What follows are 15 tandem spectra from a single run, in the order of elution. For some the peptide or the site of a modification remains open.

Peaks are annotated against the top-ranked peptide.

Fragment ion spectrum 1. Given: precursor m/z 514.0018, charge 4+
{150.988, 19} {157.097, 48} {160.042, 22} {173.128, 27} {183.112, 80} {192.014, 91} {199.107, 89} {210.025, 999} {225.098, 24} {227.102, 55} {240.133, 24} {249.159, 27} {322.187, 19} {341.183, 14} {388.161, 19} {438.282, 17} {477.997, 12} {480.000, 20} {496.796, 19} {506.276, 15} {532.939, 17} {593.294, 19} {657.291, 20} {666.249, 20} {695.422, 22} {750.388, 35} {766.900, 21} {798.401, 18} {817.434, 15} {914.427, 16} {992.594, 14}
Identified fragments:
y6 695.422
y9 +PSI 992.594
y9^2+ 496.796
y13^3+ 532.939
Rank 1: TMSHYYDYPSIAHLVQK (prob. 55%); alternatively another sequence or form (prob. 45%)

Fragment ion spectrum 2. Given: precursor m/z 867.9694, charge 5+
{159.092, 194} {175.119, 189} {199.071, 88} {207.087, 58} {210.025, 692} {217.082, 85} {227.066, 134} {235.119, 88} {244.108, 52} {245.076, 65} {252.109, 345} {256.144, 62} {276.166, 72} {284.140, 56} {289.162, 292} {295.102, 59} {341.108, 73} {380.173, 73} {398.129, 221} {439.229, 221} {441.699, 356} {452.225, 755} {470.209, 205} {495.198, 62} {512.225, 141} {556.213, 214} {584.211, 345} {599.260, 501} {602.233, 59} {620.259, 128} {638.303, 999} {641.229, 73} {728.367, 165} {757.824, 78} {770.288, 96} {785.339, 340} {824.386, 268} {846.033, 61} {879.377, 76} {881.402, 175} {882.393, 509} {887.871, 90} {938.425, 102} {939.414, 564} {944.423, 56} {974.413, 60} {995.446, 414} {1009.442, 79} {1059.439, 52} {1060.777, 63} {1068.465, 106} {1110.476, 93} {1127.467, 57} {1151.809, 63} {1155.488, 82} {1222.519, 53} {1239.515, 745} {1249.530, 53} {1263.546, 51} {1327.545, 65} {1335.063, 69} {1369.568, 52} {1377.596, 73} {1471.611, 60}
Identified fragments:
y1 +R 175.119
y2 +T 276.166
y3 +Y 439.229
y4 +C(cam) 599.260
y5 +W 785.339
y6 +P 882.393
y6^2+ 441.699
y7 +G 939.414
y7^2+ 470.209
y8 +E 1068.465
y9 +S 1155.488
y11 +GD 1327.545
b4 512.225
b12 1377.596
b17^2+ 944.423
b3-H2O 380.173
b4-NH3 495.198
b11-H2O 1222.519
b16-NH3^2+ 879.377
imm(W) 159.092
Rank 1: YPHNPNMTPSTHPNADLESNFC(cam)RNPDGDSEGPWC(cam)YTR isolated at M+2 (prob. 65%); alternatively YPHNPNMTPSTHPNADLESNFC(cam)RN(deam)PDGDSEGPWC(cam)YTR isolated at M+1 (prob. 15%); alternatively YPHNPNMTPSTHPNADLESN(deam)FC(cam)RNPDGDSEGPWC(cam)YTR isolated at M+1 (prob. 5%); alternatively another sequence or form (prob. 15%)

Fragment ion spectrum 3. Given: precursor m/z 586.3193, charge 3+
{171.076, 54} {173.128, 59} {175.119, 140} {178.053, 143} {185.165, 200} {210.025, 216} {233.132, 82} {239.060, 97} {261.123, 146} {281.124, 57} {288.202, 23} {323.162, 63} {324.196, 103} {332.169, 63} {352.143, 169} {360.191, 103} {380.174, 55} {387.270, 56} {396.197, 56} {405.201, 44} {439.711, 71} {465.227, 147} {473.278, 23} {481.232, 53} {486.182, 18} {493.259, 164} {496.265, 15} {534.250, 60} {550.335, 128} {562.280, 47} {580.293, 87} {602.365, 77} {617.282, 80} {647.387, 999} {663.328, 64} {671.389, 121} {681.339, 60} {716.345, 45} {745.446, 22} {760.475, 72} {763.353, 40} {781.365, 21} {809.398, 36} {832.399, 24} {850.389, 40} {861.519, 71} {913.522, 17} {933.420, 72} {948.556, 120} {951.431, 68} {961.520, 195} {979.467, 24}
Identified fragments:
y1 +R 175.119
y2 +L 288.202
y3 +V 387.270
y4 +Y 550.335
y5 +P 647.387
y5^2+ 324.196
y6 +I 760.475
y7 +T 861.519
y8 +S 948.556
b5 580.293
b6 +T 681.339
b7 +Q 809.398
b7^2+ 405.201
y12-H2O^2+ 671.389
b3-H2O 380.174
b4-H2O 493.259
b5-H2O 562.280
b6-H2O 663.328
b6-H2O^2+ 332.169
b7-H2O^2+ 396.197
b8-H2O^2+ 439.711
b9-H2O 979.467
internal S(-h2o)T 171.076
internal PY 261.123
internal PYV 360.191
internal IPYV 473.278
Rank 1: M(ox)HLLS(-h2o)TQSTIPYVLR (prob. 35%); alternatively another sequence or form (prob. 65%)

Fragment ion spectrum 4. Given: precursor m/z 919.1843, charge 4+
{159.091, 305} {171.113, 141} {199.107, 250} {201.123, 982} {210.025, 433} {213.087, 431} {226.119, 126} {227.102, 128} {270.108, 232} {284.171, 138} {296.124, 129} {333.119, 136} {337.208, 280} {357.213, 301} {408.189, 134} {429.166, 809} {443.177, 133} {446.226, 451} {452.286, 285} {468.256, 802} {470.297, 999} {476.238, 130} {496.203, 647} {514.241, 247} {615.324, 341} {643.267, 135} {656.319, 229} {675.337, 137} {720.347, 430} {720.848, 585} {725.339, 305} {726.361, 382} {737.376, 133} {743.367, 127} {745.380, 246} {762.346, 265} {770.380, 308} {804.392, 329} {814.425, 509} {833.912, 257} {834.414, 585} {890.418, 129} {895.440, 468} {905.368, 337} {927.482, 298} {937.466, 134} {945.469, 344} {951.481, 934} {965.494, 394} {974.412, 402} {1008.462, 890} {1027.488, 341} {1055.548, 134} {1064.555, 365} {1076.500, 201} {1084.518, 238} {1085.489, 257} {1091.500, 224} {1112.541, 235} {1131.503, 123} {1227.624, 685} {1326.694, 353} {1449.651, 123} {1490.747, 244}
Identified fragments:
y2 +HK 284.171
y4 +PS 468.256
y5 +F 615.324
y7 +AQ 814.425
y8 +H 951.481
y8^2+ 476.238
y9 +L 1064.555
y10 +Y 1227.624
y11 +V 1326.694
y12^2+ +Y 745.380
y16^2+ 945.469
y18^2+ +DY 1084.518
b3 +DIK 357.213
b4 +I 470.297
b9 965.494
y4-NH3^2+ 226.119
y6-NH3 726.361
b4-H2O 452.286
a2 201.123
internal PE-CO 199.107
internal PD 213.087
internal PE 227.102
internal GPD 270.108
internal PEGPD 496.203
internal PEGPDF 643.267
Rank 1: DIKIPEGPDFFDEDYTGNQYVYLHAQFPSHK isolated at M+3 (prob. 70%); alternatively DIKIPEGPDFFDEDYTGN(deam)QYVYLHAQFPSHK isolated at M+2 (prob. 20%)

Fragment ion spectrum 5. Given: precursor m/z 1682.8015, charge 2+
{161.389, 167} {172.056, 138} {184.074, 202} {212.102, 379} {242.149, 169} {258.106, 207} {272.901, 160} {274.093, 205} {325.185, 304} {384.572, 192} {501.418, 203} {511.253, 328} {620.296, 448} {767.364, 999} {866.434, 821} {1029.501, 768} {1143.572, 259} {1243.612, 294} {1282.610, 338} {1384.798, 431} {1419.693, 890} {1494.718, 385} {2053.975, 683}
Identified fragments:
y5 620.296
y6 +F 767.364
y7 +V 866.434
y8 +Y 1029.501
y10 +TL 1243.612
y12 +NH 1494.718
y17 2053.975
y22^2+ 1282.610
internal PN 212.102
internal LQ 242.149
internal QE 258.106
internal PNI 325.185
internal PNIAD 511.253
Rank 1: VLQEGDSAPNIADLSTEENHTLYVFGWMAR isolated at M+1 (prob. 90%)

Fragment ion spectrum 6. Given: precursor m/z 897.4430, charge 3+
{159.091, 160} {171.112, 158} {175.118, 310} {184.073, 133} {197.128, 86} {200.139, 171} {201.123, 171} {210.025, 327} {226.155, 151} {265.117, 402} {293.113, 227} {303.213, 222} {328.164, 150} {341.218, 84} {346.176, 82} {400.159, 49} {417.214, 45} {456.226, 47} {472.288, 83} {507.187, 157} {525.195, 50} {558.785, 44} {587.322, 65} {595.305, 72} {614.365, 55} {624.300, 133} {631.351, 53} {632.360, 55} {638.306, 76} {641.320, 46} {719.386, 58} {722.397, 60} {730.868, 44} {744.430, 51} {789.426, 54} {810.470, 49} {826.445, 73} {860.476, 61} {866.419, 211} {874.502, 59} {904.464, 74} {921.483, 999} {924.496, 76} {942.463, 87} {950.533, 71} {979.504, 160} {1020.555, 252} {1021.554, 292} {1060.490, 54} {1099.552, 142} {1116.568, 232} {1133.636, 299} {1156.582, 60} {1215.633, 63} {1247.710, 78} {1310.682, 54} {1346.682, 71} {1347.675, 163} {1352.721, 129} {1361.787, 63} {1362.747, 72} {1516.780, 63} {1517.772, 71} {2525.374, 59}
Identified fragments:
y5 638.306
y7 +DI 866.419
y8 +I 979.504
y9 +H 1116.568
y9^2+ 558.785
y10 +V 1215.633
y11 +M 1346.682
y13 +GI 1516.780
b2 +EY 293.113
y9-NH3 1099.552
b4-H2O 525.195
a2 265.117
internal PTF-H2O 328.164
internal PTF 346.176
internal PTFA 417.214
y11 isotope 1347.675
y13 isotope 1517.772
Rank 1: EYYSLTPTFAGIMVHIDIAQYEK isolated at M+1 (prob. 90%)

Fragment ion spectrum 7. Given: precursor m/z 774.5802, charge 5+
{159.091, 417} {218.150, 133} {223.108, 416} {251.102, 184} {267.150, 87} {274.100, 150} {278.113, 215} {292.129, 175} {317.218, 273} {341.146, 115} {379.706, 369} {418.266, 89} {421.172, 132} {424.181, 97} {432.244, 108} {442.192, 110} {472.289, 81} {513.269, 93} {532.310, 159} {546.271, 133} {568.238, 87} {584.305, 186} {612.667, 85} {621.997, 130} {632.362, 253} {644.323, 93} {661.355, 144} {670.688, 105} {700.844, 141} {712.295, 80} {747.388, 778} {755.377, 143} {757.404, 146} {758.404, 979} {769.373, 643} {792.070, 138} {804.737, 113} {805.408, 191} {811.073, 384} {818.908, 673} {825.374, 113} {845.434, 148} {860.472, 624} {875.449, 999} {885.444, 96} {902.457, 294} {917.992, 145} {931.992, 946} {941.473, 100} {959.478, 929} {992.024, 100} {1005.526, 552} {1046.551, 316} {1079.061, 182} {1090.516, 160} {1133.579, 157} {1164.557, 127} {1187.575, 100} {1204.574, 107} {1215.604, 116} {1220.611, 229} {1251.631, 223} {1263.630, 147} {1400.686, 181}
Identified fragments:
y2 +AK 218.150
y3 +V 317.218
y4 +T 418.266
y5 +N 532.310
y6 +E 661.355
y7 +P 758.404
y7^2+ 379.706
y8 +S 845.434
y9 +G 902.457
y10 +G 959.478
y11 +M 1090.516
y12 +N 1204.574
b5 644.323
b6 +L 757.404
b9 +FME 1164.557
b10 +V 1263.630
b11 +H 1400.686
b11^2+ 700.844
b12^2+ +H 769.373
b13^2+ +V 818.908
b13^3+ 546.271
b14^2+ +L 875.449
b15^2+ +I 931.992
b16^2+ +F 1005.526
b16^3+ 670.688
b17^2+ +F 1079.061
b20^2+ +TDG 1215.604
y10-H2O 941.473
internal YN 278.113
internal GAY 292.129
internal PEN 341.146
internal FTDG 421.172
internal PENT 442.192
Rank 1: LRNEMLFMEVHHVLIFFTDGAYNMGGSPENTVAK isolated at M+1 (prob. 98%)

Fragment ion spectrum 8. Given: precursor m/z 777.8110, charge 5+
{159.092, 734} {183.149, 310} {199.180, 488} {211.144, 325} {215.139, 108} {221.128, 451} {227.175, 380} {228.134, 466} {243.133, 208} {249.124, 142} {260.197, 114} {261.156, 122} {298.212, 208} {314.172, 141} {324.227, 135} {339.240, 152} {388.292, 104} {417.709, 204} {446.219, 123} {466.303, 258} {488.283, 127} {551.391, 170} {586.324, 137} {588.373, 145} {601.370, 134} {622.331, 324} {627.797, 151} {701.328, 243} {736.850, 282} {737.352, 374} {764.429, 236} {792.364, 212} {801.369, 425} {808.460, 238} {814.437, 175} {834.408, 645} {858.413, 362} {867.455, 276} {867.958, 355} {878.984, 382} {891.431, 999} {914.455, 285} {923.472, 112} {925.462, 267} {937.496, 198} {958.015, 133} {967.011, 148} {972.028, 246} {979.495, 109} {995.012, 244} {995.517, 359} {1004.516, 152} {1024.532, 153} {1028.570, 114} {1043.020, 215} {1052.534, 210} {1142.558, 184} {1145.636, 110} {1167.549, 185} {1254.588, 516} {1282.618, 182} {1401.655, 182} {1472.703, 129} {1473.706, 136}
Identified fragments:
y2 +LK 260.197
y3 +K 388.292
y5 +AE 588.373
y7 +GY 808.460
y8 +E 937.496
y9 +D 1052.534
y10 +D 1167.549
y11 +S 1254.588
y11^2+ 627.797
y12 +F 1401.655
y12^2+ 701.328
y13 +A 1472.703
y13^2+ 736.850
y14^2+ +E 801.369
y16^2+ +LI 914.455
y24^3+ 925.462
b5 551.391
b16^2+ 878.984
b16^3+ 586.324
b17^2+ +W 972.028
b18^2+ +I 1028.570
y14-H2O^2+ 792.364
b3-NH3 324.227
b4-NH3^2+ 211.144
internal IEA 314.172
internal KPL 339.240
imm(W) 159.092
y13^2+ isotope 737.352
y13 isotope 1473.706
Rank 1: LVKPLPADKFNTVFGEWILIEAFSDDEGYAEKLK isolated at M+2 (prob. 90%)

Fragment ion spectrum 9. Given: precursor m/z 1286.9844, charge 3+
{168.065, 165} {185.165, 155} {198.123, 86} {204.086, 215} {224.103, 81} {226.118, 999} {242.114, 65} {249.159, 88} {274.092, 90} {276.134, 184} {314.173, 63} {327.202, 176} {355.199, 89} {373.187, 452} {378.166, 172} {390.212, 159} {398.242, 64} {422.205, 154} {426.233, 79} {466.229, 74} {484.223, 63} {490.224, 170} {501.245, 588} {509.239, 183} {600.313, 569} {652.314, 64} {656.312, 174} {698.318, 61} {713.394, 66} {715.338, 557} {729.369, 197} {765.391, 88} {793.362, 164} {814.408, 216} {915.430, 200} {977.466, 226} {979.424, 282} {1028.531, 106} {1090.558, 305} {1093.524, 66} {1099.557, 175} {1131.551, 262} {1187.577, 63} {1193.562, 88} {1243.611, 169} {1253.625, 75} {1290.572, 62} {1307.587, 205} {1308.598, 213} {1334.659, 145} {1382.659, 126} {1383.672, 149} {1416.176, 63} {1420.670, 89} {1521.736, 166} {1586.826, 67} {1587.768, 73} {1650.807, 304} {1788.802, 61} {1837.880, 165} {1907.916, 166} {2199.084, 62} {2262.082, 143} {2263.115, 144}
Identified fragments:
y4 422.205
y5 +S 509.239
y6 +F 656.312
y7 +H 793.362
y9 +GE 979.424
y9^2+ 490.224
y11 +TL 1193.562
y12 +N 1307.587
y13 +L 1420.670
y14 +T 1521.736
y15 +E 1650.807
y18 +ASV 1907.916
y22 2262.082
y22^2+ 1131.551
b6 713.394
y7-CH4SO 729.369
y9-CH4SO 915.430
y12-NH3 1290.572
y22-CH4SO^2+ 1099.557
y23-NH3^2+ 1187.577
a2 185.165
internal PSG-H2O 224.103
internal PSG 242.114
internal PSGI 355.199
internal PQF 373.187
internal DVY 378.166
internal PSGIA 426.233
internal PQFQ 501.245
internal PQFQV 600.313
internal PQFQVD 715.338
y12 isotope 1308.598
Rank 1: LVPQFQVDVYIYEPSGIASVETLNTLGEHFSGM(ox)AK isolated at M+3 (prob. 90%)

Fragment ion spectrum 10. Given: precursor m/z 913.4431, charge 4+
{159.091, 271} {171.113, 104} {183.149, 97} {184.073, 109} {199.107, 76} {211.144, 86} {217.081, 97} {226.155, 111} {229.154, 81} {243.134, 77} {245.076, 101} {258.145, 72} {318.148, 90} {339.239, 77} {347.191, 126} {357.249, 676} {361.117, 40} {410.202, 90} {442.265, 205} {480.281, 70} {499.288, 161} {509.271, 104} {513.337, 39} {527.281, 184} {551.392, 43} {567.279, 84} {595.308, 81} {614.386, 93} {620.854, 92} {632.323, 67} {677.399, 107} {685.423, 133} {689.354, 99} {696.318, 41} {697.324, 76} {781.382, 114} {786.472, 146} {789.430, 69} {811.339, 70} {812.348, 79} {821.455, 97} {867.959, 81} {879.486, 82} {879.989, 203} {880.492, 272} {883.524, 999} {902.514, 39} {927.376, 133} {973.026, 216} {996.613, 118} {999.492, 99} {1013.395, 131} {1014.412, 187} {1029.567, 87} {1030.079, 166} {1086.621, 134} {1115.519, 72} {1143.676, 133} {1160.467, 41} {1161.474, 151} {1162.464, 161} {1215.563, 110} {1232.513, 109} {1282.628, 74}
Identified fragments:
y3 +PLK 357.249
y5 +GV 513.337
y6 +T 614.386
y7 +A 685.423
y8 +T 786.472
y9 +P 883.524
y9^2+ 442.265
y10 +L 996.613
y11 +F 1143.676
b2 +GL 171.113
b3 +M(ox) 318.148
y3-H2O 339.239
internal TGV 258.145
internal MDN 361.117
internal PTATGV 527.281
Rank 1: GLM(ox)TNTDNEVFAHYIFMDNEFFLPTATGVPLK isolated at M+2 (prob. 75%); alternatively GLMTNTDNEVFAHYIFM(ox)DNEFFLPTATGVPLK isolated at M+2 (prob. 5%); alternatively another sequence or form (prob. 20%)

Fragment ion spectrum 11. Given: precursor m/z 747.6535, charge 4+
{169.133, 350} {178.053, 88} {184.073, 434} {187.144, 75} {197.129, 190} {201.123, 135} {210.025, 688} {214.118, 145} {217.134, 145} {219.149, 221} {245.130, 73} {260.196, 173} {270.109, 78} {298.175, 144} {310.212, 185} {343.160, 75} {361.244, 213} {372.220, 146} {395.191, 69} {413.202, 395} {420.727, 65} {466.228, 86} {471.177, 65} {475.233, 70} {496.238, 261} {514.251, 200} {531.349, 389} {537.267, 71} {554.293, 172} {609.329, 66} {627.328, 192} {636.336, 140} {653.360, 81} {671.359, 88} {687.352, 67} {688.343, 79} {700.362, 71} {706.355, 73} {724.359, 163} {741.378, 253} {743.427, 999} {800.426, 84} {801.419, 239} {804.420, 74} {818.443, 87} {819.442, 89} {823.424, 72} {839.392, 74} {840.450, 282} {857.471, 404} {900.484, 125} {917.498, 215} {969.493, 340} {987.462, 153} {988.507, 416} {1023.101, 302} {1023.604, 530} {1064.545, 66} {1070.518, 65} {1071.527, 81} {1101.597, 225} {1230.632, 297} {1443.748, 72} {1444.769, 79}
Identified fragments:
y2 +LK 260.196
y3 +T 361.244
y5 +GI 531.349
y7 +PD 743.427
y7^2+ 372.220
y8 +N 857.471
y9 +M 988.507
y10 +I 1101.597
y11 +E 1230.632
y13 +NV 1443.748
b8 818.443
b9 +V 917.498
y8-NH3 840.450
y8-NH3^2+ 420.727
b7-H2O 687.352
b8-H2O 800.426
b8-NH3 801.419
b9-NH3 900.484
a2 219.149
internal PDG 270.109
internal PVT 298.175
internal LVP 310.212
internal NVE 343.160
internal PVTD 413.202
internal PVTDT 514.251
b8 isotope 819.442
Rank 1: VFSLNSGLVPVTDTINVEIMNPDGITLK isolated at M+1 (prob. 90%)

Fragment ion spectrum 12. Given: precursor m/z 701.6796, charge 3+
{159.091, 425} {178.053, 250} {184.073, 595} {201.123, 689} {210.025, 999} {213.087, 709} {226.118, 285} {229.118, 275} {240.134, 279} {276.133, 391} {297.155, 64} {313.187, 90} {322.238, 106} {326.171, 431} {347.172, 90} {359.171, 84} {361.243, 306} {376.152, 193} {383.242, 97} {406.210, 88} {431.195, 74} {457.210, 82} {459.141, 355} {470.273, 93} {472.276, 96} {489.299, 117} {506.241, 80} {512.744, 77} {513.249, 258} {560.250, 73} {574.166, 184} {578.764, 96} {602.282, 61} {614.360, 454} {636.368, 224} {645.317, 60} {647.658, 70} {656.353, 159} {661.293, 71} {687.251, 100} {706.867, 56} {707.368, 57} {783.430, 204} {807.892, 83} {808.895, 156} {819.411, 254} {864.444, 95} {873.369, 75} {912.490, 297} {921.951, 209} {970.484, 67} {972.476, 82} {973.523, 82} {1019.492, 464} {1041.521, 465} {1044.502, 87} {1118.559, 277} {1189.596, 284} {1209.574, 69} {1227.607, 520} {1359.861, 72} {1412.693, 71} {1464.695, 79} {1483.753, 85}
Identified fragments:
y3 +TLK 361.243
y4 +Q 489.299
y5 +F 636.368
y6 +F 783.430
y7 +E 912.490
y8 +E 1041.521
y9 +W 1227.607
y10 +K(cam) 1412.693
y10^2+ 706.867
y11 +A 1483.753
y12^2+ +M 807.892
y13^2+ +L 864.444
y14^2+ +D 921.951
y15^2+ +P 970.484
b3 +YPD 376.152
y4-NH3 472.276
y8-NH3^2+ 512.744
y9-H2O 1209.574
b8-H2O 1044.502
internal PDL 326.171
internal DLMA 431.195
internal PDLM 457.210
imm(W) 159.091
y10^2+ isotope 707.368
Rank 1: YPDLMAK(cam)WEEFFQTLK (prob. 75%); alternatively another sequence or form (prob. 25%)

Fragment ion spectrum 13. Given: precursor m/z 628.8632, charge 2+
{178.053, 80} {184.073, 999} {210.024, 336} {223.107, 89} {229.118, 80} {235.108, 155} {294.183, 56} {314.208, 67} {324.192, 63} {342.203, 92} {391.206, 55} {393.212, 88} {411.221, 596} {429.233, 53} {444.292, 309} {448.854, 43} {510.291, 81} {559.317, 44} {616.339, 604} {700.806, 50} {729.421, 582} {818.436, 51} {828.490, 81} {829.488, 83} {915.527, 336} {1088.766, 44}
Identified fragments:
y4 444.292
y5 +D 559.317
y6 +G 616.339
y7 +L 729.421
y8 +V 828.490
y9 +S 915.527
b2 +(fo)-IS 229.118
b3 +L 342.203
b4 +S 429.233
b3-H2O 324.192
b4-H2O 411.221
b5-H2O 510.291
a3 314.208
y8 isotope 829.488
Rank 1: (fo)-ISLSVLGDVLGR (prob. 80%); alternatively IS(fo)LSVLGDVLGR (prob. 10%)

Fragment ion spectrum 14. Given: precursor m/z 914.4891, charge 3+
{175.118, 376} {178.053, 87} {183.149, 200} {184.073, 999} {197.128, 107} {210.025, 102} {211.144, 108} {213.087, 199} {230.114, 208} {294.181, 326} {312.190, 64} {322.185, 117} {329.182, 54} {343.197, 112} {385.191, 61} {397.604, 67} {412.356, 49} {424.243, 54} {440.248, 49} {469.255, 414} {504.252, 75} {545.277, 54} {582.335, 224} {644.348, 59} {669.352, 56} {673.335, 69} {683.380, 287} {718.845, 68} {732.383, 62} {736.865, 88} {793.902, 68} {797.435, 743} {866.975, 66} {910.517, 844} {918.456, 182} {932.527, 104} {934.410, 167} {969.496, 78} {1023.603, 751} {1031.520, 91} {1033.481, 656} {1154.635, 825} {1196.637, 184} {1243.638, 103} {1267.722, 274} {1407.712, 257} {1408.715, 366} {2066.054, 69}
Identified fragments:
y1 +R 175.118
y2 +F 322.185
y3 +F 469.255
y4 +I 582.335
y5 +T 683.380
y6 +N 797.435
y7 +I 910.517
y8 +L 1023.603
y9 +M 1154.635
y10 +L 1267.722
b4 504.252
b8 918.456
b9 +D 1033.481
b11 +PL 1243.638
b13^2+ +TQ 736.865
b2-NH3 211.144
b4-CH4SO 440.248
b6-NH3 673.335
internal DP 213.087
internal TQ 230.114
internal PLT-H2O 294.181
internal PLT 312.190
internal INT 329.182
internal LTQ 343.197
Rank 1: VKEM(ox)VSDLDPLTQLMLINTIFFR isolated at M+2 (prob. 98%)

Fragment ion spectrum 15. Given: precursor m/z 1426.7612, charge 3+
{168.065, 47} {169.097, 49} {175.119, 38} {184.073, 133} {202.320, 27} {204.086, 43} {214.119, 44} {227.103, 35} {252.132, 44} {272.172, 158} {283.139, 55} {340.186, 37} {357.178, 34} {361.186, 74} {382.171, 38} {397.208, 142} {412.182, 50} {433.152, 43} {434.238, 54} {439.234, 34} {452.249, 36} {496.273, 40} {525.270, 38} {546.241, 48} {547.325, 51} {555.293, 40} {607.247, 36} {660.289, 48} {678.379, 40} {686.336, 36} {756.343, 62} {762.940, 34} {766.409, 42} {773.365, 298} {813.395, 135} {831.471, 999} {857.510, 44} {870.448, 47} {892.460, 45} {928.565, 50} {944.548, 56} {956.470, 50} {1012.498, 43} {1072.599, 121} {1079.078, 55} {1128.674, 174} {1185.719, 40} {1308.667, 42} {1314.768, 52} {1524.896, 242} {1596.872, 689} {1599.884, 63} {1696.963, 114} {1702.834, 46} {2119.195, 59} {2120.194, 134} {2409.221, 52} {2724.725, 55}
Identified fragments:
y1 +R 175.119
y2 +P 272.172
y7 831.471
y8 +I 944.548
y9 +Q 1072.599
y10 +I 1185.719
y14 1596.872
b4 433.152
b5 +L 546.241
b6 +N 660.289
b7 +I 773.365
b7-NH3 756.343
internal PA 169.097
internal PE 227.103
internal PAN 283.139
internal PEI 340.186
internal ELN 357.178
internal PAID 397.208
internal PANE 412.182
internal PAIDV 496.273
Rank 1: SSEELNIPATLSIPAIDVPEIGWM(ox)VPANEIQIPTFTIPR isolated at M+3 (prob. 75%); alternatively SSEELNIPATLSIPAIDVPEIGW(ox)MVPANEIQIPTFTIPR isolated at M+3 (prob. 5%); alternatively another sequence or form (prob. 20%)

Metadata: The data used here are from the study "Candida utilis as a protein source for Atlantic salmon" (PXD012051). The specimen is from Salmo salar. Proteins were cut into peptides with trypsin. The experiment used Q Exactive as its mass spectrometer.